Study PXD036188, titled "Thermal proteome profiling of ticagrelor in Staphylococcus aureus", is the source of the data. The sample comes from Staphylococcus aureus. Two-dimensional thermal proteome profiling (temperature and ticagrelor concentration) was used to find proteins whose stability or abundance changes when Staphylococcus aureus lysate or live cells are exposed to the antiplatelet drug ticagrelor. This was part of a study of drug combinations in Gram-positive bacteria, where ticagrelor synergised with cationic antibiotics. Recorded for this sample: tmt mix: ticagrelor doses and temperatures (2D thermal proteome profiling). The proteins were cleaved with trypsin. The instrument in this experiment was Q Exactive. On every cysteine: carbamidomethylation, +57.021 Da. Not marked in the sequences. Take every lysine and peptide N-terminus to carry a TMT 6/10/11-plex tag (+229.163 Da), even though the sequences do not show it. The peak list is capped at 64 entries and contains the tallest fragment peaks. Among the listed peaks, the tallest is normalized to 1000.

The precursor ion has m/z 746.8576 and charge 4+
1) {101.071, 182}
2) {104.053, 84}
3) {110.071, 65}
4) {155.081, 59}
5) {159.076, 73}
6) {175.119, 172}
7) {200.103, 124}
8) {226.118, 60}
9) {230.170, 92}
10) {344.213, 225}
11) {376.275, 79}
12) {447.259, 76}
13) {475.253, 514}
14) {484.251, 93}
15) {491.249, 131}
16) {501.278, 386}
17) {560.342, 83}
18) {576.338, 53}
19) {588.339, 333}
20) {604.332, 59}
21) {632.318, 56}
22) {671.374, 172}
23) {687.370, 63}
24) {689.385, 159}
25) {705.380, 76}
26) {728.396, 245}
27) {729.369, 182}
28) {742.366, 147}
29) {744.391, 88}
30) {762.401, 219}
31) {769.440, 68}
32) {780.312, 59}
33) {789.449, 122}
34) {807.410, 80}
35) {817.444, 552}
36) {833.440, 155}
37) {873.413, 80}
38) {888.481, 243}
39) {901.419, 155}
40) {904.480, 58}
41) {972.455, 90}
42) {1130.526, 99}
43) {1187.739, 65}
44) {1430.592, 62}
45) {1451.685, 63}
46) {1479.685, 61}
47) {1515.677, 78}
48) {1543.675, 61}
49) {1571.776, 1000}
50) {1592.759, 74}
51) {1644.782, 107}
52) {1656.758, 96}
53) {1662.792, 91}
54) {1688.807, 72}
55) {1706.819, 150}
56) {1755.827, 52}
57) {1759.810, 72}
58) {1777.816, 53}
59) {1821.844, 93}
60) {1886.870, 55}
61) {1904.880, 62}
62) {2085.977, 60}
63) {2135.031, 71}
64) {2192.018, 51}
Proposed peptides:
1. NMITGAAQM[Oxidation]DGGILVVSAADGPMPQTR, carrying a calcium ion in place of two protons (+37.947 Da) at an undetermined site - 70%
2. NM[Oxidation]ITGAAQMDGGILVVSAADGPMPQTR + a calcium ion in place of two protons (+37.947 Da) (site open) - 15%
Too few site-determining ions to place the modification firmly.
Protein match: Elongation factor Tu (tuf, P64028) | Organism: Staphylococcus aureus | Measured neutral mass: 2983.401 Da
Interpreted peaks, taking the likeliest candidate: 101.071 immonium Q, 104.053 immonium M, 155.081 int GP, 159.076 int TG, 175.119 y1+, 200.103 int AQ, 226.118 int PQ, 230.170 cleaved tag, 344.213 b1+, 447.259 a2+, 475.253 b2+, 484.251 y4-NH3+, 501.278 y4+, 560.342 a3+, 588.339 b3+, 632.318 y5+, 671.374 b4-H2O+, 689.385 b4+, 728.396 b5-H2O+, 729.369 y6+, 789.449 a6+, 817.444 b6+, 888.481 b7+, 901.419 y8+, 972.455 y9+, 1130.526 y11+, 1430.592 b12+, 1479.685 b13-CH4SO+, 1515.677 a13+, 1543.675 b13+, 1592.759 b14-CH4SO+, 1656.758 b14+, 1755.827 b15+, 1821.844 y18+, 1904.880 y19-CH4SO+, 2135.031 b20-CH4SO+